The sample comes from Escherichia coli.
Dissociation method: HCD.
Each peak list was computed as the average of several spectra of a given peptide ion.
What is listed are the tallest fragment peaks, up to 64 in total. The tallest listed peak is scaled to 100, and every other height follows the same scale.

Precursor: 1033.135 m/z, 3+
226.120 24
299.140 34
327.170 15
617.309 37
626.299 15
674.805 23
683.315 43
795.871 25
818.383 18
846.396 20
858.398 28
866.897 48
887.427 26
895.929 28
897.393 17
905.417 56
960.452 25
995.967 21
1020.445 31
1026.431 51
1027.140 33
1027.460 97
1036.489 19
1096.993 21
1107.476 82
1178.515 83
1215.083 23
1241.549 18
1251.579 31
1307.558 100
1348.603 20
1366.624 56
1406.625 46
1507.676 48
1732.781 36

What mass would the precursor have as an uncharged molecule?
Neutral mass = 3 × (m/z − 1.00728) = 3096.383 Da.

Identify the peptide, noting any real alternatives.
YYNNDAREPKNPQTVEASDSSNPMVDR
Certainty: 99%
Other possibilities: nothing close

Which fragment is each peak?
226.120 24 int PQ
299.140 34 a2
327.170 15 int PQT
617.309 37 y5
626.299 15 b10 2+
674.805 23 b11-NH3 2+
683.315 43 b11 2+
795.871 25 b13 2+
818.383 18 y7
846.396 20 b14 2+
858.398 28 ?
866.897 48 y16 2+
887.427 26 ?
895.929 28 b15 2+
897.393 17 b7
905.417 56 y8
960.452 25 b16 2+
995.967 21 b17 2+
1020.445 31 y9
1026.431 51 b8
1027.140 33 parent-H2O 3+
1027.460 97 parent-NH3 3+
1036.489 19 y19 2+
1096.993 21 b19 2+
1107.476 82 y10
1178.515 83 y11
1215.083 23 ?
1241.549 18 ?
1251.579 31 b10
1307.558 100 y12
1348.603 20 b11-NH3
1366.624 56 ?
1406.625 46 y13
1507.676 48 y14
1732.781 36 y16

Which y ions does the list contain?
y5, y7, y8, y9, y10, y11, y12, y13, y14, y16 and y19.

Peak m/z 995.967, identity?
The peak at m/z 995.967 comes from b17 2+, that is, the first 17 residues (YYNNDAREPKNPQTVEA), charge 2+.

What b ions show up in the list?
b7, b8, b10, b11, b13, b14, b15, b16, b17 and b19.

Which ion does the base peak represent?
The ion y12 gives the peak at m/z 1307.558; it corresponds to the last 12 residues (EASDSSNPMVDR), charge 1+.